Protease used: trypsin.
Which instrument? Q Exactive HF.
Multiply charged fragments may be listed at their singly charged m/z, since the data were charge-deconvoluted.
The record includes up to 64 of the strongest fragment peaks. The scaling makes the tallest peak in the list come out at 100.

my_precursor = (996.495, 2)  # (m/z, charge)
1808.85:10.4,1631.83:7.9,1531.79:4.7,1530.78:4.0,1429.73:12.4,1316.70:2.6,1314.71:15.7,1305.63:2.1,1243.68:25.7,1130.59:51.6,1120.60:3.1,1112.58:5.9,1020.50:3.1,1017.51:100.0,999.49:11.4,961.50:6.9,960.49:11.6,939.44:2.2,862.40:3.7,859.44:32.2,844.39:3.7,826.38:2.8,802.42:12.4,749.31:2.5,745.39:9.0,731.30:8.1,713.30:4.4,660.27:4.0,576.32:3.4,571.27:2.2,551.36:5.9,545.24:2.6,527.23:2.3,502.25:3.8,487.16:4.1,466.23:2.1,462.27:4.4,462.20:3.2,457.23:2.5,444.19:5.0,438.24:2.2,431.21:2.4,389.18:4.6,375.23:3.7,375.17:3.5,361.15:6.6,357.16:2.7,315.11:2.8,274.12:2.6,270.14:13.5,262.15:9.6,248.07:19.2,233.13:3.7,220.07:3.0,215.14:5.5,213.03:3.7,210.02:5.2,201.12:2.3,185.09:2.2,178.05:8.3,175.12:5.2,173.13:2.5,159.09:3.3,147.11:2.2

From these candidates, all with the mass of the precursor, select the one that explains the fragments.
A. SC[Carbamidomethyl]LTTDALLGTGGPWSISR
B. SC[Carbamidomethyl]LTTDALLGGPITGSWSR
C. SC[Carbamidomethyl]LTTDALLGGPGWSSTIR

(A)
Ion types: b and y; matched: 20 for A, 15 for B and 14 for C.

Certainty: 0.99
Ions assigned:
* 159.09 = immonium W
* 173.13 = int SI-CO
* 175.12 = y1
* 201.12 = int SI
* 215.14 = int LT
* 220.07 = a2
* 248.07 = b2
* 262.15 = y2
* 274.12 = int C[Carbamidomethyl]L
* 357.16 = int C[Carbamidomethyl]LT-H2O
* 361.15 = b3
* 375.17 = int C[Carbamidomethyl]LT
* 375.23 = y3
* 431.21 = int LTTD
* 444.19 = b4-H2O
* 462.20 = b4
* 462.27 = y4
* 545.24 = b5-H2O
* 731.30 = b7-H2O
* 745.39 = y6
* 749.31 = b7
* 802.42 = y7
* 844.39 = b8-H2O
* 859.44 = y8
* 862.40 = b8
* 960.49 = y9
* 999.49 = y10-H2O
* 1017.51 = y10
* 1112.58 = y11-H2O
* 1130.59 = y11
* 1243.68 = y12
* 1314.71 = y13
* 1429.73 = y14
* 1530.78 = y15
* 1531.79 = y15 isotope
* 1631.83 = y16